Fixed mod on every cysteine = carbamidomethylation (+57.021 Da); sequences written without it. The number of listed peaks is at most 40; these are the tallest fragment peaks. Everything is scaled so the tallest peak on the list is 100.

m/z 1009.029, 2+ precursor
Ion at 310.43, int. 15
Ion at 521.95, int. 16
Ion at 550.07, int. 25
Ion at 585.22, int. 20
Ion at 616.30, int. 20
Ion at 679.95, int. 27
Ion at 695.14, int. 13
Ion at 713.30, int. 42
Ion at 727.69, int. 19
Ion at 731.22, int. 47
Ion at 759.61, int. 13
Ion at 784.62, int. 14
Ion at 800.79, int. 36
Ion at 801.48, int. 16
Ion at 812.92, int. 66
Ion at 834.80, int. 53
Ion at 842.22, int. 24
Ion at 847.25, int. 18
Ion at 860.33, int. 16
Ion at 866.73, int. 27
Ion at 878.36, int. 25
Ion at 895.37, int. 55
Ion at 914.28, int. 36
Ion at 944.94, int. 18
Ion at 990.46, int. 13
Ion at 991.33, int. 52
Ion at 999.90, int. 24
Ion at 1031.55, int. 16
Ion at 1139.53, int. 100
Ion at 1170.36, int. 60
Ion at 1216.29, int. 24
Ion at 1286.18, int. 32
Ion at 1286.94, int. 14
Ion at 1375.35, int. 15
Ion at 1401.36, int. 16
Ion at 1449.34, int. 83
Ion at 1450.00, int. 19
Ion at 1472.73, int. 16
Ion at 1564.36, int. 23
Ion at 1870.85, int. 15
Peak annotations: 616.30 (y5+), 801.48 (y7+ +NA), 914.28 (y8+ +L), 521.95 (y9++ +Q), 1139.53 (y10+ +P), 1449.34 (y12+ +YF), 866.73 (y15++ +PAD), 895.37 (y16++ +G), 944.94 (y17++ +V), 731.22 (b8+), 878.36 (b9+ +F), 1216.29 (b12+ +PQL), 1401.36 (b14+ +NA), 1870.85 (b18+), 550.07 (b7-H2O+), 713.30 (b8-H2O+), 860.33 (b9-H2O+), 999.90 (p-H2O++)
Suggested sequence: AGVGPADYFPQLNAQLVEK
Certainty: almost certain
PTMs: none; Explained intensity: 51%; Bonds covered: 11 of 18; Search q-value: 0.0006; From protein: Major membrane immunogen (Membrane-anchored lipoprotein) (C8U37_11116, A0A2T5IJG5); Protein positions: 117-135; Taxon: Trichococcus patagoniensis; Stretches of unproven order: A1-G2, P5-D7, N13-A14, Q15-E18

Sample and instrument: In terms of species, the sample is from Trichococcus patagoniensis. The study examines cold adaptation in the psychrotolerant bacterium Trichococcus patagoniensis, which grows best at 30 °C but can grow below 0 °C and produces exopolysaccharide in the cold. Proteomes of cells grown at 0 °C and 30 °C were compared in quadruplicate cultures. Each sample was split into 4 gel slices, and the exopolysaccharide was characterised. Proteolysis: trypsin. These are CID spectra acquired on LTQ Orbitrap. Fragment tolerance: 0.5 m/z.